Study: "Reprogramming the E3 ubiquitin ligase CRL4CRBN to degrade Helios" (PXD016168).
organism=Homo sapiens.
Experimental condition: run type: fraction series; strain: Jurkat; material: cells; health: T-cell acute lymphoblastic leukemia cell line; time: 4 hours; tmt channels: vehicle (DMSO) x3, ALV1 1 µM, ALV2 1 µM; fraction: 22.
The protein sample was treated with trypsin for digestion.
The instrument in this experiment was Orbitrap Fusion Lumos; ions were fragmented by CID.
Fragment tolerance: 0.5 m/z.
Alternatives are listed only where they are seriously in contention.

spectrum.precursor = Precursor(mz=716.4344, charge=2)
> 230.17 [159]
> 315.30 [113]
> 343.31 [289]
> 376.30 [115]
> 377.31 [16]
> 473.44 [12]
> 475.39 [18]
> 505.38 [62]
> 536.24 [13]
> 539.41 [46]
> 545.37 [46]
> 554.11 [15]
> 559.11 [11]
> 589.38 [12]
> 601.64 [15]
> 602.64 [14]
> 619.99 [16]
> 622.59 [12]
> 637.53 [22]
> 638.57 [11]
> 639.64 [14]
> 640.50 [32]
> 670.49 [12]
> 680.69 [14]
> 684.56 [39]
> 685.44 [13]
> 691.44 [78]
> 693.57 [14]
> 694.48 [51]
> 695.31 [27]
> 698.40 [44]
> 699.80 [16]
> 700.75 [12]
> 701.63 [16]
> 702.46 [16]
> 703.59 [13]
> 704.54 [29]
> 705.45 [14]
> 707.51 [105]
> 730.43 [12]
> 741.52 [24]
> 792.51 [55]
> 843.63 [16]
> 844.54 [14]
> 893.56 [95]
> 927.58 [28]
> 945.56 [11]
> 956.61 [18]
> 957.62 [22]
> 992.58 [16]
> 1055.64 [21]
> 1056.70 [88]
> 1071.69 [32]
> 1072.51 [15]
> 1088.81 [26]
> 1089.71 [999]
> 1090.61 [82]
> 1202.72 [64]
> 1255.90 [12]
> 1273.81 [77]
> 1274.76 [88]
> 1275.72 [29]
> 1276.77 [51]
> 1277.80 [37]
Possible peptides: {"[TMT6plex]-LPVTTWEK[TMT6plex]": "99%"}
Modified residues: a TMT 6/10/11-plex tag on the N-terminus and a TMT 6/10/11-plex tag on K8 | Formula: C62[13C]8H112N12[15N]2O17 | Theoretical neutral mass: 1430.8539 Da | Precursor error: +0.2 ppm | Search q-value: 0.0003 | Source protein: Histone-lysine N-methyltransferase 2D (KMT2D, O14686) | Position in protein: 4769-4776 | Organism: Homo sapiens | Stretches of unproven order: P2-V3
Annotated peaks:
mz,ion
315.30,a1
343.31,b1
376.30,y1
377.31,y1 M+1
505.38,y2
539.41,b3
545.37,y7^2+
640.50,b4
691.44,y3
707.51,p-H2O^2+
741.52,b5
792.51,y4
893.56,y5
927.58,b6
1056.70,b7
1071.69,y7-H2O
1072.51,y7-H2O M+1
1089.71,y7
1090.61,y7 M+1